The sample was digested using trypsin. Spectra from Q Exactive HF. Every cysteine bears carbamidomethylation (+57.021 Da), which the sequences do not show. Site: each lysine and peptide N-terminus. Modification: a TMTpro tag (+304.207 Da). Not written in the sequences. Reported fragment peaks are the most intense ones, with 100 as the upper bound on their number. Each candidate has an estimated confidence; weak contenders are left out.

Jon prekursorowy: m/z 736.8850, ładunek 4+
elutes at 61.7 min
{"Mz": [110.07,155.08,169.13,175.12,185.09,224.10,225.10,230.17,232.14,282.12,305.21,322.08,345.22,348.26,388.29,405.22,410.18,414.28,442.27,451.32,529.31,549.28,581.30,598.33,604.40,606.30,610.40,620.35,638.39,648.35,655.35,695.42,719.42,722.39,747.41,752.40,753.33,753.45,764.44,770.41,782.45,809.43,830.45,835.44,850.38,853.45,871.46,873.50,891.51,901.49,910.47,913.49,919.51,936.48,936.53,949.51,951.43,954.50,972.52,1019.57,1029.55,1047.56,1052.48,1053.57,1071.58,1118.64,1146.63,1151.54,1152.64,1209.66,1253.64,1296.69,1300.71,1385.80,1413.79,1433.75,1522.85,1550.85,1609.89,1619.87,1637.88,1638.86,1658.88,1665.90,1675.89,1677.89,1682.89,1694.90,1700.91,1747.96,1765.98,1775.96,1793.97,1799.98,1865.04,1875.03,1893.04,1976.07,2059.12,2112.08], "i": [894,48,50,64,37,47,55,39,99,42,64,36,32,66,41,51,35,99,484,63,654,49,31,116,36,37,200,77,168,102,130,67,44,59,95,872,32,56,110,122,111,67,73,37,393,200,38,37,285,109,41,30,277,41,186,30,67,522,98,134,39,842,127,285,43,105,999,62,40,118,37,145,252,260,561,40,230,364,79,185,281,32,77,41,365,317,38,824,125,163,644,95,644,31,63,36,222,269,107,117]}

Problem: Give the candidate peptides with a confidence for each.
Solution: HPVGSHQVPGLHSGVVTTPGS(+79.97)PSLGR - confident, 99%

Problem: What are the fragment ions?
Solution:
imm H	110.07
internal PG	155.08
y1	175.12
internal PS	185.09
internal SH	225.10
y2	232.14
internal GSH	282.12
whole tag	305.21
internal PGS(+79.97)	322.08
y3	345.22
internal PGLH	405.22
internal GSHQ	410.18
a1	414.28
b1	442.27
y5	529.31
internal PGLHSG	549.28
y6-H3PO4	598.33
internal PVGSHQ	606.30
a3	610.40
b3	638.39
y7-H3PO4	655.35
b4	695.42
y8-H3PO4	752.40
y7	753.33
b5-H2O	764.44
b5	782.45
y8	850.38
y9-H3PO4	853.45
a6	891.51
b6-H2O	901.49
b6	919.51
y9	951.43
y10-H3PO4	954.50
a7	1019.57
b7-H2O	1029.55
b7	1047.56
y10	1052.48
y11-H3PO4	1053.57
a8	1118.64
b8	1146.63
y11	1151.54
y12-H3PO4	1152.64
y13-H3PO4	1209.66
y14-H3PO4	1296.69
b10	1300.71
a11	1385.80
b11	1413.79
y15-H3PO4	1433.75
a12	1522.85
b12	1550.85
a13	1609.89
b13-H2O	1619.87
b13	1637.88
b14-NH3	1677.89
b14	1694.90
y18-H3PO4	1700.91
a15	1765.98
b15-H2O	1775.96
b15	1793.97
y19-H3PO4	1799.98
a16	1865.04
b16-H2O	1875.03
b16	1893.04
b17-H2O	1976.07

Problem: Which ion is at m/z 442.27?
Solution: m/z 442.27 is due to b1, that is, the first residue (H), charge 1+.